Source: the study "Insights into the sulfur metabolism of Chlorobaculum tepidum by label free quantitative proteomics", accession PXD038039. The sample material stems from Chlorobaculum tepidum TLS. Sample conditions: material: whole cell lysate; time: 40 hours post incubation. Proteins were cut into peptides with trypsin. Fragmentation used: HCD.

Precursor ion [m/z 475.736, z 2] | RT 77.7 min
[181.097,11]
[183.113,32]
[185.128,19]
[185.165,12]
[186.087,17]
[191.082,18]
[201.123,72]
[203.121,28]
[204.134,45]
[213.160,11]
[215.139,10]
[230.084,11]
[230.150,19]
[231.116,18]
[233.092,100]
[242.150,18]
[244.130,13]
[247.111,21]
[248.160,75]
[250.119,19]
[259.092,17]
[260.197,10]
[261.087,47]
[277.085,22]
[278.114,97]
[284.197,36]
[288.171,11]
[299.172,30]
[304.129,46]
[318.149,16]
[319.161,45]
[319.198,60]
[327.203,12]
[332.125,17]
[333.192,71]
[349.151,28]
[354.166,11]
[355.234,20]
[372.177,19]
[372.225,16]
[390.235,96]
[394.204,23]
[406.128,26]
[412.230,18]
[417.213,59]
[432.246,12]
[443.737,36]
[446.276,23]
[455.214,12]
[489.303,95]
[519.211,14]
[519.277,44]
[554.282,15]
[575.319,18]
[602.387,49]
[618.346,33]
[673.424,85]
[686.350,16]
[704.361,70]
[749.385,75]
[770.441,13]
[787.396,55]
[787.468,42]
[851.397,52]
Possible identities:
1) VM(+15.99)EELWK	0.90
PTMs: oxidation on M2 | Elemental formula: C43H67N9O13S | Monoisotopic mass: 949.4579 Da | Intensity explained: 19% | Bonds covered: 5 of 6 | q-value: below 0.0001 | Protein: UDP-glucose 6-dehydrogenase (CT1177, Q8KD77) | Species: Chlorobaculum tepidum | Order not shown by the fragments: W6-K7
Identified fragments: y2+ = 333.19, y3+ = 446.28, y4+ = 575.32, y5+ = 704.36, y6+ = 851.40, b2+ = 247.11, y5-H2O+ = 686.35, y6-CH4SO+ = 787.40, b2-CH4SO+ = 183.11, b5-CH4SO+ = 554.28, precursor-CH4SO++ = 443.74
Likely co-fragmented peptide: TVMVSIDGK/2 at m/z 475.25, with b2+ = 201.12, y2+ = 204.13, y3+ = 319.16, y4+ = 432.25, y5+ = 519.28, y6+ = 618.35, y7+ = 749.39